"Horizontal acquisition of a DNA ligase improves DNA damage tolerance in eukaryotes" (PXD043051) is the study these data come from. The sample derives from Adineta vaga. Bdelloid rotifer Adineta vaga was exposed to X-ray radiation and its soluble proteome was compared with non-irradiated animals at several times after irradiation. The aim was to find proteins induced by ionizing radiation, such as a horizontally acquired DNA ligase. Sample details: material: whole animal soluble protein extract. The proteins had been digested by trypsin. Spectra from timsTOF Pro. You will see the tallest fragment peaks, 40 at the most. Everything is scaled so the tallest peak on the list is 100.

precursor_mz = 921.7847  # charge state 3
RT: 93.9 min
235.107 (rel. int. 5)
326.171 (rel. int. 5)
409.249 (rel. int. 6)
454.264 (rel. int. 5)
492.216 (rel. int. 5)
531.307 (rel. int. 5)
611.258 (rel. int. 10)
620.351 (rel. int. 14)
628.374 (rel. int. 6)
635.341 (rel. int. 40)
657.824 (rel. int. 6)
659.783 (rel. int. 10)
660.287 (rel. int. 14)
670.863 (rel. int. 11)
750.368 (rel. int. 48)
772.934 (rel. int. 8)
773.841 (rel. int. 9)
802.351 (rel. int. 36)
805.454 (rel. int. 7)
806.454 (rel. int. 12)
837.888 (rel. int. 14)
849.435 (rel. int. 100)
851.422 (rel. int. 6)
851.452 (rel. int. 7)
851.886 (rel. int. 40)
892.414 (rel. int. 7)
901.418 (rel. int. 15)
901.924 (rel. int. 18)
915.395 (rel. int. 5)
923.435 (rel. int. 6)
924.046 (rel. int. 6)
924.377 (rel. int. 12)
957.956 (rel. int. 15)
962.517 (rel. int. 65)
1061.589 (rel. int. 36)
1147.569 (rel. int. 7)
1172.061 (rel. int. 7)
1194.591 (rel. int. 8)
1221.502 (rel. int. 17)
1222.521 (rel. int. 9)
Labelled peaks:
409.249 y3
635.341 y5
750.368 y6
849.435 y7
962.517 y8
1061.589 y9
1194.591 y21(2+)
1221.502 b10
611.258 b10(2+)
659.783 b11(2+)
773.841 b13(2+)
802.351 b14(2+)
851.886 b15(2+)
901.418 b16(2+)
957.956 b17(2+)
892.414 b16-H2O(2+)
235.107 a2
326.171 internal IDP
660.287 b11(2+)+i
901.924 b16(2+)+i
First choice: DFIDYSDHIDPIDGVVLVDPEYVK
Certainty: fairly high
Modified residues: none
Formula: C127H187N27O42
Share of listed intensity explained: 76%
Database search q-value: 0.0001
Order not fixed by the main ion series: D1-I3, D4-D10, I12-D13, P20-E21, Y22-K24